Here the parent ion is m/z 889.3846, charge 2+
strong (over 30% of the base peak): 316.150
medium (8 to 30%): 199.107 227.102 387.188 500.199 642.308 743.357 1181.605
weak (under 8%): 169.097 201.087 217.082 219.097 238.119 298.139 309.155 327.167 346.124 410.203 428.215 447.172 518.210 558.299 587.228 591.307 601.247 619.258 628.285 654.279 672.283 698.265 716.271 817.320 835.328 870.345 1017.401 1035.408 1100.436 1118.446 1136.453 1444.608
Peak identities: y2 (219.097), y3 (316.150), y4 (387.188), y7 (642.308), y8 (743.357), b2 (217.082), b3 (346.124), b4 (447.172), b5 (518.210), b8 (835.328), b10 (1035.408), b11 (1136.453), y2-H2O (201.087), y3-H2O (298.139), b5-H2O (500.199), b6-H2O (587.228), b7-H2O (716.271), b8-H2O (817.320), b10-H2O (1017.401), b11-H2O (1118.446), b15-H2O (1444.608), PA internal (169.097), TP internal (199.107), PE internal (227.102), PASA internal (327.167)
Leading candidate: SEETASETAETPASAPEA
Confidence: 0.99
Molecular formula: C71H112N18O35
Explained intensity: 81%
Cleavages seen: 10 of 17
Protein match: Small ribosomal subunit protein bS21 (rpsU, B2UNE2)
Measured neutral mass: 1776.755 Da
Residues the ladder does not order: S1-E2, S6-T8, A9-E10, P12-S14, E17-A18

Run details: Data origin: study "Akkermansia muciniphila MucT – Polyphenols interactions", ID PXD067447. The sample material stems from Akkermansia muciniphila ATCC BAA-835. Sample details: strain: MucT (ATCC BAA-835); material: cells; medium: basal medium; treatment: vehicle control; time: 12 h. The digestion used trypsin. Recorded with HCD fragmentation (instrument: Orbitrap Exploris 480).